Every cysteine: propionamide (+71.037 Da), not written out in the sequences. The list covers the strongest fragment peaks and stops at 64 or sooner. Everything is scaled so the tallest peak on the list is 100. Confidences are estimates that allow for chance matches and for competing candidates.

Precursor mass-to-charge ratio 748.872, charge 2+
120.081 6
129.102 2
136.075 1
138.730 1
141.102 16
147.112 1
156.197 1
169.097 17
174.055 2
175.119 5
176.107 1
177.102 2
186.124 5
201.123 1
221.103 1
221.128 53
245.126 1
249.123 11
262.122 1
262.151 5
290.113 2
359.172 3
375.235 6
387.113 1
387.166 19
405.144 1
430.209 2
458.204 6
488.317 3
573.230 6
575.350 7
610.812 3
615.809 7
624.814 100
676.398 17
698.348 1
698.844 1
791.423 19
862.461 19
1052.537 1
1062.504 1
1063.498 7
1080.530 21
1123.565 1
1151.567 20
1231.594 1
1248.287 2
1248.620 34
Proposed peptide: TFPAW[+31.9898]ADTSILSR (confidence 0.90)
Modified residues: dioxidation on W5; Molecular formula: C67H101N17O22; Share of listed intensity explained: 92%; Organism: Bos taurus; Precursor neutral mass: 1495.729 Da
Peak annotations:
y1 175.119
y2 262.151
y3 375.235
y4 488.317
y5 575.350
y6 676.398
y7 791.423
y8 862.461
y9 1080.530
y10 1151.567
y11 1248.620
y11(2+) 624.814
y12(2+) 698.348
b2 249.123
y2-NH3 245.126
y9-NH3 1063.498
y11-NH3 1231.594
y11-H2O(2+) 615.809
a2 221.128
internal PA-CO 141.102
internal PA 169.097
internal SI 201.123
internal AW[+31.9898] 290.113
internal PAW[+31.9898] 387.166
internal PAW[+31.9898]A 458.204
internal PAW[+31.9898]AD 573.230
F immonium 120.081
y12(2+) 13C 698.844

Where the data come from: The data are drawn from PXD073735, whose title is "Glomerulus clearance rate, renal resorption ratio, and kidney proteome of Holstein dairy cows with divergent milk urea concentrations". Source organism: Bos taurus. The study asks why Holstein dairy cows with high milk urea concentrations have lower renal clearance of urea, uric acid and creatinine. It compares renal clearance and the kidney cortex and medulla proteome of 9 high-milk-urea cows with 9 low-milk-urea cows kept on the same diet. Sample conditions: strain: German Holstein; material: kidney cortex and medulla; medium: total mixed ration, 15% crude protein. The proteins had been digested by trypsin. The instrument in this experiment was Q Exactive HF.